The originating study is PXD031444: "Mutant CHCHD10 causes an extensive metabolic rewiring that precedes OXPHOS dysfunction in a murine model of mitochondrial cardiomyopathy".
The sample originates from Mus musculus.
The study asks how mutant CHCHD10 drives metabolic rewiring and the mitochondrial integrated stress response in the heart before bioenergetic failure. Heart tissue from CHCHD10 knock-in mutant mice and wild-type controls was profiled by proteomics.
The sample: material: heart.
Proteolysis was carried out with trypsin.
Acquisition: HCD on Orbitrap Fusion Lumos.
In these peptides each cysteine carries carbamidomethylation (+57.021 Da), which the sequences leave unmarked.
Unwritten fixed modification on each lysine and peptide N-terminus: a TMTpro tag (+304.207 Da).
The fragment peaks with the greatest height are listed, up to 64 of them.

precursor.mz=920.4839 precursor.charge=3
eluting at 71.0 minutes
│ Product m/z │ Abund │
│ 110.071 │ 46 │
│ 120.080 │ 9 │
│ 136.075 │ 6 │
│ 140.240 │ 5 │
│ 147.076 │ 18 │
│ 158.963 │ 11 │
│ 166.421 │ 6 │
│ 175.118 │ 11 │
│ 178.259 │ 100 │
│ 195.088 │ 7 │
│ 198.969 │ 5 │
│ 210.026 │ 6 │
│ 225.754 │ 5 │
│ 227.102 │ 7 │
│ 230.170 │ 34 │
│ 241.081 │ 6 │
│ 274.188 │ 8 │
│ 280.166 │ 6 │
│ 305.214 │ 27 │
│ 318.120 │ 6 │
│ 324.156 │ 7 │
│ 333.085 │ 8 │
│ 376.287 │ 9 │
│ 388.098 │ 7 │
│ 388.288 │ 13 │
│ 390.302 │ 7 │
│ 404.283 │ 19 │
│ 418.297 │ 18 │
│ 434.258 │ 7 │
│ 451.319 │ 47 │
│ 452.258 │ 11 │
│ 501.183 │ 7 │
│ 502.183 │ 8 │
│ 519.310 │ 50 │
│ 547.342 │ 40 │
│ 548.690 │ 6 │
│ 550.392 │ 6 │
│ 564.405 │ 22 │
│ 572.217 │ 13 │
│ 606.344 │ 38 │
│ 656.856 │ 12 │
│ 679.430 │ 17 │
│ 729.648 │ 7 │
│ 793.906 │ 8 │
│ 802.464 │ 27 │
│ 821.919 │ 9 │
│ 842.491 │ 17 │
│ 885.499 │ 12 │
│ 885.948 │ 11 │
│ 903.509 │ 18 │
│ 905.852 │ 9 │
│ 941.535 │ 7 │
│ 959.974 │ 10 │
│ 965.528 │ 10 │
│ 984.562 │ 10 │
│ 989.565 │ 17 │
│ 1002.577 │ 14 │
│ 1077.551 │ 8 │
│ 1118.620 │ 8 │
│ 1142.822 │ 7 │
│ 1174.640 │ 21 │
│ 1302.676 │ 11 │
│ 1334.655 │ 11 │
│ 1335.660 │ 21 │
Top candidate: VDSPVTVCGDIHGQFYDLK selected as M+1
Estimated confidence: likely
Alternatives: none
Measured neutral mass: 2758.430 Da (M+1 peak)
Peak identities: immonium H = 110.071; immonium F = 120.080; immonium Y = 136.075; HG internal = 195.088; cleaved tag = 305.214; CGD internal = 333.085; a1 = 376.287; b1 = 404.283; y1 = 451.319; b2 = 519.310; y2 = 564.405; b3 = 606.344; y3 = 679.430; b5 = 802.464; y4 = 842.491; b6-18 = 885.499; b6 = 903.509; b7-18 = 984.562; y5 = 989.565; b7 = 1002.577; y7 = 1174.640; b10 = 1334.655; b10 iso1 = 1335.660